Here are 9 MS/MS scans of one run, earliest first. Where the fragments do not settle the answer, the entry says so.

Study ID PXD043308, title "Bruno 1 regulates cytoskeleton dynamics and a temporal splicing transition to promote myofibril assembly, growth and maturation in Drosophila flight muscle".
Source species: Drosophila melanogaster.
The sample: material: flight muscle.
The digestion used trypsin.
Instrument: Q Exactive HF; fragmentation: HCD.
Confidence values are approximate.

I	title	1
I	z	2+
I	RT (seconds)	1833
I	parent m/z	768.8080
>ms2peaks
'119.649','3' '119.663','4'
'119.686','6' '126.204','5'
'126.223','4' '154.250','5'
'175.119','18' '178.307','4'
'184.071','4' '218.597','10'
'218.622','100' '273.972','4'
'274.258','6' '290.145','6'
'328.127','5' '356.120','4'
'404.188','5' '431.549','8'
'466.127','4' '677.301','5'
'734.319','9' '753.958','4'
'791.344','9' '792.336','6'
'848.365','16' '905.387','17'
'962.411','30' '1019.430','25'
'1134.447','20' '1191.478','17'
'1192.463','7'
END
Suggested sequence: GSGGSGN(deam)GGGGGGSWNDR
How sure: probable
Elemental formula: C58H85N23O27
Bond coverage: 12 of 17
Protein match: RNA-binding protein cabeza (caz, Q27294)
Species: Drosophila melanogaster
Observed mass: 1535.601 Da
What each peak is: 175.12 = y1; 184.07 = b3-H2O; 290.15 = y2; 328.13 = b5-H2O; 404.19 = y3; 677.30 = y5; 734.32 = y6; 791.34 = y7; 848.37 = y8; 905.39 = y9; 962.41 = y10; 1019.43 = y11; 1134.45 = y12; 1191.48 = y13

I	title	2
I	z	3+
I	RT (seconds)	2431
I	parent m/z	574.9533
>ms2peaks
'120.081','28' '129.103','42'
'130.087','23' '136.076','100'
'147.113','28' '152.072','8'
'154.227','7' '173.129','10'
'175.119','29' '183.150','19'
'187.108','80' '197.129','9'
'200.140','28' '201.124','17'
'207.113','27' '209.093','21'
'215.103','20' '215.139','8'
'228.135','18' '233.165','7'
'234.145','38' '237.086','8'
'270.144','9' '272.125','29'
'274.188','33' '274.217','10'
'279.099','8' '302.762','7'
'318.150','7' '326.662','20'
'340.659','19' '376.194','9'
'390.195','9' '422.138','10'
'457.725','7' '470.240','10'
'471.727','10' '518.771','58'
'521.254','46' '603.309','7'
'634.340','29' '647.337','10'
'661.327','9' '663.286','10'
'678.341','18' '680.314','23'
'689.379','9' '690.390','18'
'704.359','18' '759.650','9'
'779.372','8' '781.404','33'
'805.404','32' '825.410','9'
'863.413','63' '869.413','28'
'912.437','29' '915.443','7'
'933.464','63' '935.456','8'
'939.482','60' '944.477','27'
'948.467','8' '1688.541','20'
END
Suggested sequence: DNQK(cam)HVYFITGESK
How sure: possible
Alternatives: DNQKH(cam)VYFITGESK (unlikely)
Observed mass: 1721.838 Da
What each peak is, assuming the first: 120.08 = immonium F; 129.10 = y1-H2O; 130.09 = y1-NH3; 136.08 = immonium Y; 147.11 = y1; 234.15 = y2; 272.13 = b4++; 340.66 = b5++; 390.20 = b6++; 471.73 = b7++; 521.25 = y5; 634.34 = y6; 663.29 = b5-NH3; 680.31 = b5; 779.37 = b6; 781.40 = y7; 944.48 = y8

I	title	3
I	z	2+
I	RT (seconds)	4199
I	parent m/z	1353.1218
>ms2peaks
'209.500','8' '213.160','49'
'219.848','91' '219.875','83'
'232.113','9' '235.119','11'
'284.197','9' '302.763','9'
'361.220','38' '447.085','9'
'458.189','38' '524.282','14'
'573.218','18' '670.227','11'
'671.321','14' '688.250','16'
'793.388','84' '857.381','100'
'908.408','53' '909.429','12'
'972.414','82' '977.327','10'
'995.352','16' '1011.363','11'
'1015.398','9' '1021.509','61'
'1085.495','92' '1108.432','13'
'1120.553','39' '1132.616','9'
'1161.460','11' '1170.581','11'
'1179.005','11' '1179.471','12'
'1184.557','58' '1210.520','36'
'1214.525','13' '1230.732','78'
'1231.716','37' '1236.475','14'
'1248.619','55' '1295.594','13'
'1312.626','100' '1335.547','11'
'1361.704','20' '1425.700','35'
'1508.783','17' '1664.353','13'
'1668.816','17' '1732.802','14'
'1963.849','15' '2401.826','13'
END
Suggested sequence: IVAPSGTDDDC(cam)FIQVIDGEM(ox)YSVR as its M+2 isotope
How sure: confident
Elemental formula: C115H179N29O42S2
Bond coverage: 13 of 23
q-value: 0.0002
Observed mass: 2704.229 Da (M+2 peak)
What each peak is: 213.16 = b2; 284.20 = b3; 361.22 = y3; 458.19 = internal PSGTD; 524.28 = y4; 573.22 = internal PSGTDD; 671.32 = y5; 793.39 = y7-CH4SO; 857.38 = y7; 908.41 = y8-CH4SO; 972.41 = y8; 1085.50 = y9; 1184.56 = y10; 1210.52 = y21++; 1248.62 = y11-CH4SO; 1295.59 = y23++; 1312.63 = y11; 1361.70 = y12-CH4SO; 1425.70 = y12; 1508.78 = y13-CH4SO; 1668.82 = y14-CH4SO; 1732.80 = y14

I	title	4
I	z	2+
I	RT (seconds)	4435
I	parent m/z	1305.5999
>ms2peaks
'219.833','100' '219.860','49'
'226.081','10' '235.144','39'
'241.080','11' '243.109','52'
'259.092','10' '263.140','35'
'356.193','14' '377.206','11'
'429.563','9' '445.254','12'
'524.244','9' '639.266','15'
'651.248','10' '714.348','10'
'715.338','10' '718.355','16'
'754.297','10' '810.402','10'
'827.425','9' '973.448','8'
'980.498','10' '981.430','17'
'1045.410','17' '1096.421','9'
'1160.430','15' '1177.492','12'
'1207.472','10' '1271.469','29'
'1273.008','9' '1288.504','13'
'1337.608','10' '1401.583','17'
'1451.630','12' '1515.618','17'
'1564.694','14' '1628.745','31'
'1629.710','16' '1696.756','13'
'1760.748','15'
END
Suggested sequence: VYLSADSLMLNIQDSGFDDM(ox)TEK as its M+2 isotope
How sure: likely
Alternatives: VYLSADSLMLN(deam)IQDSGFDDM(ox)TEK as its M+1 isotope (unlikely)
Protein match: Prohibitin (Phb2, A8DYI6)
Species: Drosophila melanogaster
Observed mass: 2609.185 Da (M+2 peak)
What each peak is, assuming the first: 235.14 = a2; 263.14 = b2; 356.19 = internal NIQ; 377.21 = y3; 524.24 = y4; 639.27 = y5; 754.30 = y6; 1045.41 = y9; 1160.43 = y10; 1271.47 = y11-NH3; 1288.50 = y11; 1401.58 = y12; 1451.63 = y13-CH4SO; 1515.62 = y13

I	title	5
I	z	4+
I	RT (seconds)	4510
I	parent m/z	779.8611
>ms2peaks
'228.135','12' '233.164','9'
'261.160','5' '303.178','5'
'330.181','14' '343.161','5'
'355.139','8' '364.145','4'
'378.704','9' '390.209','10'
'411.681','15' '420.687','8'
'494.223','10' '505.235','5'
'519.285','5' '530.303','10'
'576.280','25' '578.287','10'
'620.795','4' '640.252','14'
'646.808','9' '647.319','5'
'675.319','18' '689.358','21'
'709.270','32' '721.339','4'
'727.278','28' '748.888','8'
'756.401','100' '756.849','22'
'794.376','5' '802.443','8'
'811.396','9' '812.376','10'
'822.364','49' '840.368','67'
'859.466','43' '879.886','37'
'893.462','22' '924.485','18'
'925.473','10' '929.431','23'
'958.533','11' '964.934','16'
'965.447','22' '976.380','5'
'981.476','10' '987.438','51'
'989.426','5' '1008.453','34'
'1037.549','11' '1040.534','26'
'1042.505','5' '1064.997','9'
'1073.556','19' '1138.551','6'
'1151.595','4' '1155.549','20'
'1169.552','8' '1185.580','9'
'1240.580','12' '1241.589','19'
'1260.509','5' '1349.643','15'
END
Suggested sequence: HNQMESIFLSAVDMYGHDFHPENLQR as its M+1 isotope
How sure: confident
Elemental formula: C136H199N39O42S2
Bond coverage: 19 of 25
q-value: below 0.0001
Protein match: Acetyl-CoA carboxylase, isoform A (Acc, A1Z784)
Species: Drosophila melanogaster
Observed mass: 3115.415 Da (M+1 peak)
What each peak is: 228.14 = internal NL; 233.16 = internal IF-CO; 261.16 = internal IF; 303.18 = y2; 330.18 = y5++; 355.14 = b6-H2O++; 364.15 = b6++; 378.70 = y6++; 411.68 = b7-H2O++; 420.69 = b7++; 494.22 = b8++; 530.30 = y4; 578.29 = y9++; 620.80 = b11-H2O++; 640.25 = b5; 646.81 = y10++; 675.32 = y11++; 709.27 = b6-H2O; 727.28 = b6; 756.40 = y6; 756.85 = y12++; 812.38 = a7; 822.36 = y13++; 840.37 = b7; 879.89 = y14++; 893.46 = y7; 929.43 = y15++; 964.93 = y16++; 987.44 = b8; 1008.45 = y17++; 1040.53 = y8; 1065.00 = y18++; 1138.55 = y19++; 1155.55 = y9; 1169.55 = b10-H2O; 1240.58 = b11-H2O; 1241.59 = b11-H2O isotope; 1349.64 = y11

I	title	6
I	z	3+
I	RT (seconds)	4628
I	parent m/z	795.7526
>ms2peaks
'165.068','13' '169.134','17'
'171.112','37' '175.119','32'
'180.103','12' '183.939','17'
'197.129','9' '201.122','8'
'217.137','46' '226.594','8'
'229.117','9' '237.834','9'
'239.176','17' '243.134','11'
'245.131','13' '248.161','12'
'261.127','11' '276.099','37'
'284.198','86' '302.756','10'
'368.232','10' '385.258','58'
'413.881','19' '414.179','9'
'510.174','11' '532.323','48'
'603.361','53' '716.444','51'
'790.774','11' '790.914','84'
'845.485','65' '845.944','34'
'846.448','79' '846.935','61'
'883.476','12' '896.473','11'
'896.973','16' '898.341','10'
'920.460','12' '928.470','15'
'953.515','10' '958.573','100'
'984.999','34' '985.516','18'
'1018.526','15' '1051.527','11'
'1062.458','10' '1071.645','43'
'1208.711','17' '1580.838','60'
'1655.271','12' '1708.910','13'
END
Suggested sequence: GILMLM(ox)QPC(cam)DHIIEIAFPLR as its M+2 isotope
How sure: probable
Alternatives: GILM(ox)LMQPC(cam)DHIIEIAFPLR as its M+2 isotope (unlikely)
Elemental formula: C107H175N27O28S3
Bond coverage: 15 of 19
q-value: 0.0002
Protein match: Glutamate dehydrogenase, mitochondrial (Gdh, P54385)
Species: Drosophila melanogaster
Observed mass: 2384.236 Da (M+2 peak)
What each peak is, assuming the first: 171.11 = b2; 175.12 = y1; 217.14 = internal LM-CO; 243.13 = internal IE; 245.13 = internal LM; 261.13 = internal LM(ox); 276.10 = internal M(ox)Q; 284.20 = b3; 368.23 = y3-NH3; 385.26 = y3; 510.17 = internal PC(cam)DH; 532.32 = y4; 603.36 = y5; 716.44 = y6; 790.91 = y13++; 845.49 = y7; 845.94 = y14-H2O++; 846.45 = y14-H2O++ isotope; 928.47 = y15++; 958.57 = y8; 985.00 = y16++; 1071.65 = y9; 1208.71 = y10; 1580.84 = y13; 1708.91 = y14

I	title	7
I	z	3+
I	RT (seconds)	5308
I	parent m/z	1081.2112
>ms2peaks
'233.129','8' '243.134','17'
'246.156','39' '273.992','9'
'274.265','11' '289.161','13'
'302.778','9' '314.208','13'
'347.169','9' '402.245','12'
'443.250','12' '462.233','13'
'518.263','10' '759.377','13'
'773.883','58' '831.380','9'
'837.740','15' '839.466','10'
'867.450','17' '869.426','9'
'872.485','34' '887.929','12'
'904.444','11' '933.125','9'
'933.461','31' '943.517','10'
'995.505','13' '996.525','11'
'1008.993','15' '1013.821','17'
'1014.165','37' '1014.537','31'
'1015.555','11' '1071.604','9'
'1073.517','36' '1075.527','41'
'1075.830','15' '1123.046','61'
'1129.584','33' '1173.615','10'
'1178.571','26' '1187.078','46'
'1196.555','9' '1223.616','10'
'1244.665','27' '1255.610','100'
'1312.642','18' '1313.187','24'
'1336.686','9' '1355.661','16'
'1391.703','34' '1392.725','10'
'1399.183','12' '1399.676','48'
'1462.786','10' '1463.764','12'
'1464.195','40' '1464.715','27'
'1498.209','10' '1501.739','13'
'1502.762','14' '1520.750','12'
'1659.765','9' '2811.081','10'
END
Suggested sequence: SLLESSLHQVEIELDSVRNQLEEESEAR as its M+2 isotope
How sure: confident
Elemental formula: C135H223N39O53
Bond coverage: 14 of 27
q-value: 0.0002
Protein match: Paramyosin, long form (Prm, P35415)
Species: Drosophila melanogaster
Observed mass: 3240.612 Da (M+2 peak)
What each peak is: 246.16 = y2; 314.21 = b3; 443.25 = b4; 462.23 = y4; 773.88 = y13++; 831.38 = y14++; 839.47 = a8; 867.45 = b8; 887.93 = y15++; 995.51 = b9; 1008.99 = y17++; 1073.52 = y18++; 1123.05 = y19++; 1178.57 = y20-NH3++; 1187.08 = y20++; 1223.62 = b11; 1255.61 = y21++; 1336.69 = b12; 1355.66 = y23++; 1399.18 = y24++; 1399.68 = y24++ isotope

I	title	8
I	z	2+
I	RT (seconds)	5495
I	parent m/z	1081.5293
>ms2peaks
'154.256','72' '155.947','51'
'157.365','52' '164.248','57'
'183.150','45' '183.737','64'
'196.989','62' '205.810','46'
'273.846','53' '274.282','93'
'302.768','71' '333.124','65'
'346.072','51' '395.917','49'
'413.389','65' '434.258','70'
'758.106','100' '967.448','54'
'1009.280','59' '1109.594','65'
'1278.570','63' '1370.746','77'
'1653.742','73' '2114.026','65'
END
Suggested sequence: NSMLESEFISFVINDLSSK as its M+2 isotope
How sure: possible
Observed mass: 2161.044 Da (M+2 peak)
What each peak is: 333.12 = b3; 434.26 = y4; 1109.59 = y10

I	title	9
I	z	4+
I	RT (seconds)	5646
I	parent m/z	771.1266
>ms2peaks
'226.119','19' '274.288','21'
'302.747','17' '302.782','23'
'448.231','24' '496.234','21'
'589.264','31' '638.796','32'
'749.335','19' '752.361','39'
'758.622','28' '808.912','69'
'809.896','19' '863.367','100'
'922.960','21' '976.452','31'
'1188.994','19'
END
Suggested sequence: SIEHHSSNVGEVLNLVEM(ox)LLNDADSWR as its M+1 isotope
How sure: probable
Elemental formula: C131H206N38O46S
Bond coverage: 10 of 26
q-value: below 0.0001
Protein match: Muscle-specific protein 300 kDa (Msp300, M9MRD1)
Species: Drosophila melanogaster
Observed mass: 3080.477 Da (M+1 peak)
What each peak is: 448.23 = y3; 496.23 = b9++; 589.26 = b11++; 638.80 = b12++; 749.34 = y6; 752.36 = b14++; 808.91 = b15++; 863.37 = y7; 922.96 = b17++; 976.45 = y8